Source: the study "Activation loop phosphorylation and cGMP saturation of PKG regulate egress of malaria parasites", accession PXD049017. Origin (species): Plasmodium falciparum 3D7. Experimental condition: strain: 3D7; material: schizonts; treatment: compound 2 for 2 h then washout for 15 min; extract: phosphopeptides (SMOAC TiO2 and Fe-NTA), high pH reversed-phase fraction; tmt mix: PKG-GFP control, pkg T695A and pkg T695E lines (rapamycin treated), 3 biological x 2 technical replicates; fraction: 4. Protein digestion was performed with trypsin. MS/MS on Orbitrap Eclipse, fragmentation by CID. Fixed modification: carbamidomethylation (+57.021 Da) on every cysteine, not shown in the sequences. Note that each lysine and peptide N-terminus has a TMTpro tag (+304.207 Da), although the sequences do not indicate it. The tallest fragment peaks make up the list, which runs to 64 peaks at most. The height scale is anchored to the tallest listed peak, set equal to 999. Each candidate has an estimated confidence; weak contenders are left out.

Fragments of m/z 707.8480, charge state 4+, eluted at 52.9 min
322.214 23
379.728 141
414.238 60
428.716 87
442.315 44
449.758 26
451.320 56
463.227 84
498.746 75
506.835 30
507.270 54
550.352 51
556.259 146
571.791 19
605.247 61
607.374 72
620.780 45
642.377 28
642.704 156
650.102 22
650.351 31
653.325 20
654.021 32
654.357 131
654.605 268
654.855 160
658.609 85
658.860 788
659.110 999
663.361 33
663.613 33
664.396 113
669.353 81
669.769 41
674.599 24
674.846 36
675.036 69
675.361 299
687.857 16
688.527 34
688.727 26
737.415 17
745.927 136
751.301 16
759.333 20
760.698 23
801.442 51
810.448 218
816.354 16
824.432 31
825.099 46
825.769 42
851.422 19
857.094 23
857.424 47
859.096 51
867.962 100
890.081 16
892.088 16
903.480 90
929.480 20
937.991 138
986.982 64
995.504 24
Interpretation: RIS[+79.9663]DS[+79.9663]ADEYNNSEKK [almost certain]
Mods: phosphorylation on S3 and phosphorylation on S5
Intensity explained: 34%
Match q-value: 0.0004
Source protein: Nuclear polyadenylated RNA-binding protein NAB2, putative (PF3D7_0623100, C6KT67)
Position in protein: 258-272
Organism: Plasmodium falciparum
Residues whose order the peaks leave open: R1-D4
Peak identities: 451.32 y1; 442.32 y2++; 506.84 y3++; 550.35 y4++; 607.37 y5++; 664.40 y6++; 745.93 y7++; 810.45 y8++; 867.96 y9++; 903.48 y10++; 986.98 y11++; 428.72 b4++; 605.25 b7++; 669.77 b8++; 751.30 b9++; 737.42 y7-NH3++; 801.44 y8-H2O++; 937.99 y11-H3PO4++; 995.50 y12-H3PO4++; 322.21 b3-H3PO4++; 379.73 b4-H3PO4++; 463.23 b5-H3PO4++; 498.75 b6-H3PO4++; 556.26 b7-H3PO4++; 620.78 b8-H3PO4++; 759.33 b10-H3PO4++; 816.35 b11-H3PO4++